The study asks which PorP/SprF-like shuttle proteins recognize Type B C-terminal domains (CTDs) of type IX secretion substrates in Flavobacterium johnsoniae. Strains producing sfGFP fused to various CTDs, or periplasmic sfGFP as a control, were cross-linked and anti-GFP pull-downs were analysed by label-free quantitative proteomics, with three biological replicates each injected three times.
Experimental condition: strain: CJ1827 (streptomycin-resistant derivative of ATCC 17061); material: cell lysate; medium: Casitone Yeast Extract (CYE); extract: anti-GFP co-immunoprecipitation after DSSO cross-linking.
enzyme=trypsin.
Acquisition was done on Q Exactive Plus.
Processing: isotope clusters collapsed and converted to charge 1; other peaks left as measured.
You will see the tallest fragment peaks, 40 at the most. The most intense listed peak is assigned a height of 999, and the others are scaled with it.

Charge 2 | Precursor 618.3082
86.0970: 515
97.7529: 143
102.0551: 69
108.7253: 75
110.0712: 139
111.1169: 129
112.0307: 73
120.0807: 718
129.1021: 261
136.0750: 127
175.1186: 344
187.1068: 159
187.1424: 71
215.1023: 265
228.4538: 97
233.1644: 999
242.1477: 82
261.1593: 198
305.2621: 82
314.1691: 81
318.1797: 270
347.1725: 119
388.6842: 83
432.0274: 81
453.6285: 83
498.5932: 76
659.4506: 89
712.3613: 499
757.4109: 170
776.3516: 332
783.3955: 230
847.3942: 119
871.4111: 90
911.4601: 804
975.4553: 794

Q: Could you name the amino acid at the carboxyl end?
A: Arginine, i.e. R.

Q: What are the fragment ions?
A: 175.1186 -> y(1)+; 776.3516 -> y(6)+; 388.6842 -> y(6)++; 847.3942 -> y(7)+; 975.4553 -> y(9)+; 261.1593 -> b(2)+; 318.1797 -> b(3)+; 712.3613 -> y(6)-CH4SO+; 783.3955 -> y(7)-CH4SO+; 911.4601 -> y(9)-CH4SO+; 233.1644 -> a(2)+; 242.1477 -> internal-IGA; 86.0970 -> Imm-L/I; 102.0551 -> Imm-E; 120.0807 -> Imm-F

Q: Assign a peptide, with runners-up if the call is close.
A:
- FIGAAPEM[Oxidation]IDR - 0.99

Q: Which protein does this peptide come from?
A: Biotin carboxylase (BKM63_04425, A0A1J7CCE1), residues 102 to 112 (not unique: other genes encoding it, 1).

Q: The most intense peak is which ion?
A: m/z 233.1644 is labelled a(2)+, which refers to the first 2 residues (FI), charge 1+, minus CO.

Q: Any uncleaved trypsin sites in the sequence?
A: Count: 0.

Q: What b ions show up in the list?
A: b2 and b3.